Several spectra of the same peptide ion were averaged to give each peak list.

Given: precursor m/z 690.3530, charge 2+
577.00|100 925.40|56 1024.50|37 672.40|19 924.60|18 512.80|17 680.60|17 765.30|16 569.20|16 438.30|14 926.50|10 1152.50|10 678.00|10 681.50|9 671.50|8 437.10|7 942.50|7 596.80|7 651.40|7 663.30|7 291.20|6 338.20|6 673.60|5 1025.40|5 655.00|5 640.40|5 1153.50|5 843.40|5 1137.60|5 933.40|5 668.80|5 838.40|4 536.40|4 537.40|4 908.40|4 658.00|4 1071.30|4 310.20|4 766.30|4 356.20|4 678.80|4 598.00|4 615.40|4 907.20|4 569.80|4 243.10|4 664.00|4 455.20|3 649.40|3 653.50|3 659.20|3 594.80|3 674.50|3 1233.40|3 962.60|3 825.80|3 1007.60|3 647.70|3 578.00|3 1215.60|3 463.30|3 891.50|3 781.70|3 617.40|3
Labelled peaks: 243.10 (b2), 291.20 (y3), 338.20 (b3-H2O), 356.20 (b3), 438.30 (y4), 512.80 (y9++), 569.20 (y10++), 615.40 (b5), 651.40 (y6), 765.30 (y7), 766.30 (y7 isotope), 843.40 (b7), 908.40 (y8-NH3), 924.60 (b8-H2O), 925.40 (y8), 926.50 (y8 isotope), 942.50 (b8), 1024.50 (y9), 1025.40 (y9 isotope), 1137.60 (y10), 1215.60 (b11-H2O)
Best hit: ELIVC(cam)NNVFGSK
How sure: 99%
Modifications: carbamidomethylation on C5; Chemical formula: C60H98N16O19S; Calculated mass: 1378.6915 Da; Share of listed intensity explained: 44%; Backbone bonds with an ion: 8 of 11; From protein: Nucleolar protein 9 (nop9, Q92347); Position in protein: 101-112; Organism: Schizosaccharomyces pombe; Residues whose order the peaks leave open: E1-L2, G10-K12

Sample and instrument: Organism of origin: Schizosaccharomyces pombe. Dissociation method: CID. MS2 resolution: low (0.5 m/z tolerance).